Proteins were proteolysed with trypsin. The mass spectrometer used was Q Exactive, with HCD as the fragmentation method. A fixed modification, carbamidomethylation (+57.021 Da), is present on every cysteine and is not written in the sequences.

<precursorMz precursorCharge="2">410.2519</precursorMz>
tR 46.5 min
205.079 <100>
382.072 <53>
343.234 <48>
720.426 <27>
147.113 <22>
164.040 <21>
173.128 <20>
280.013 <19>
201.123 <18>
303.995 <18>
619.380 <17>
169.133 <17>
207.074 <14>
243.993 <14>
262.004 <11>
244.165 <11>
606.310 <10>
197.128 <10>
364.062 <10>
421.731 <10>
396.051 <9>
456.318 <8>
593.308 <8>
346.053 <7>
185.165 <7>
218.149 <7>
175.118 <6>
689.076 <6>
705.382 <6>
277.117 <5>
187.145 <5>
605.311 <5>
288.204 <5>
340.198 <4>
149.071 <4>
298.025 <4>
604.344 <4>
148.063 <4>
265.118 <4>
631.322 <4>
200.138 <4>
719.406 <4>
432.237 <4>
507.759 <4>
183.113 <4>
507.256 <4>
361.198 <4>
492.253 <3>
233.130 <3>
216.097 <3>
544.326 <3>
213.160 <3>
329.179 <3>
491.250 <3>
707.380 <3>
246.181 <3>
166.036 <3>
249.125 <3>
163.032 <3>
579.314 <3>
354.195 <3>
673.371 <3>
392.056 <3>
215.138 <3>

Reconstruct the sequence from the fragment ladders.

Precursor m/z 410.2519 at 2+ works out to 818.489 Da neutral mass.

y-ion ladder, read starting at the C-terminus, from H2O plus a proton (19.018):
y1 147.113: +128.095 = K
y2 246.181: +99.068 = V
y3 343.234: +97.053 = P
y4 456.318: +113.084 = L/I
y5 619.380: +163.062 = Y
y6 720.426: +101.046 = T
Delta mass, final y ion to intact peptide (MH+): 99.07 = V

VTYLPVK, calculated mass 818.490 Da, is the peptide that was matched. The steps do not tell L from I, so the letters chosen there are not shown by the ladders.

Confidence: 99%
Ions assigned: 147.11: y1, 246.18: y2, 343.23: y3, 456.32: y4, 619.38: y5, 720.43: y6, 201.12: b2, 183.11: b2-18, 173.13: a2